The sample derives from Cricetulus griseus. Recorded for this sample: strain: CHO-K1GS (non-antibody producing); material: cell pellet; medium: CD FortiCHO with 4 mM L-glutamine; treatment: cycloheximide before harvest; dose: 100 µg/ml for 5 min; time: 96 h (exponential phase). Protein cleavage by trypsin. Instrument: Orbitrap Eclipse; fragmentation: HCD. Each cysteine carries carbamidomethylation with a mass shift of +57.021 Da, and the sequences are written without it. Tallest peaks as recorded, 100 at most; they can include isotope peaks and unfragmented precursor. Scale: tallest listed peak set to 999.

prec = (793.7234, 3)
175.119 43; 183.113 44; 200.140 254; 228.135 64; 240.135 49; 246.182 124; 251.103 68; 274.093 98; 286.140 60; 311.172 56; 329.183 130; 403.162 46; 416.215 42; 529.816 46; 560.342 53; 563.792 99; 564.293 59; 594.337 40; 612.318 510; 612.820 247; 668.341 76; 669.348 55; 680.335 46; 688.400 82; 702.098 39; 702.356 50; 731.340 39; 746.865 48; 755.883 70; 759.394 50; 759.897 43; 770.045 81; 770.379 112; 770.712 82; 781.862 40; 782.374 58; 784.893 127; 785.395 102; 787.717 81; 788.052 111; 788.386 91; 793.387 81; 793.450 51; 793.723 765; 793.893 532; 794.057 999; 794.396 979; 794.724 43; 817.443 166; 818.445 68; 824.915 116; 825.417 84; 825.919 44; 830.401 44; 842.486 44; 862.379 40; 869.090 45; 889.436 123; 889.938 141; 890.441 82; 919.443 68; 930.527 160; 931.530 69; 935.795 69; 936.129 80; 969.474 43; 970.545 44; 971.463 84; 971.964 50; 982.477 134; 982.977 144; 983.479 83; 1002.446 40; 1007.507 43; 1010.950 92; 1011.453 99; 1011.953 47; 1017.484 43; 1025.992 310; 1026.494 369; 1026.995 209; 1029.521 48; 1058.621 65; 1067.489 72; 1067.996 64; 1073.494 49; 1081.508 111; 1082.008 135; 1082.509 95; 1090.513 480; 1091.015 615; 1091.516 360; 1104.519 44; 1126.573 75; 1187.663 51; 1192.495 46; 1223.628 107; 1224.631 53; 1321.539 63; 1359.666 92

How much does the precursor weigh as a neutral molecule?
With 1.00728 as the proton mass, (m/z − 1.00728) × 3 = 2378.148 Da.

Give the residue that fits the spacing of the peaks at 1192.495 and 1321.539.
The gap equals 129.044 and corresponds to glutamate (E), which has a residue mass of 129.043.

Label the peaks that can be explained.
ion	m/z
y2	246.182
y5	560.342
y6	688.400
y7	817.443
y8	930.527
y9	1058.621
y9++	529.816
y10	1187.663
y10++	594.337
y13++	759.394
y14++	824.915
y15++	889.436
y16++	982.477
y17++	1025.992
y18++	1090.513
y19+++	770.045
b2	200.140
b3	329.183
b4	416.215
b6	731.340
b7	862.379
b10	1192.495
b11	1321.539
b13++	781.862
b17++	1010.950
b18++	1067.489
y17-NH3++	1017.484
y18-H2O++	1081.508
b2-NH3	183.113
b3-H2O	311.172
b17-NH3++	1002.446
precursor-H2O+++	787.717
precursor+++	793.723
internal-NI	228.135
internal-ESW	403.162
y13++ 13C	759.897
y19+++ 13C	770.379
y19+++ 13C2	770.712
precursor-H2O+++ 13C	788.052
precursor-H2O+++ 13C2	788.386
precursor+++ 13C	794.057
precursor+++ 13C2	794.396
precursor+++ 13C3	794.724
y7 13C	818.445
y14++ 13C	825.417
y14++ 13C2	825.919
y15++ 13C	889.938
y15++ 13C2	890.441
y8 13C	931.530
y16++ 13C	982.977
y16++ 13C2	983.479
b17++ 13C	1011.453
b17++ 13C2	1011.953
y17++ 13C	1026.494
y17++ 13C2	1026.995
b18++ 13C	1067.996
y18-H2O++ 13C	1082.008
y18-H2O++ 13C2	1082.509
y18++ 13C	1091.015
y18++ 13C2	1091.516

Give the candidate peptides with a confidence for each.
{"AKESWEMNSEEKLEQSNIVK": "99%"}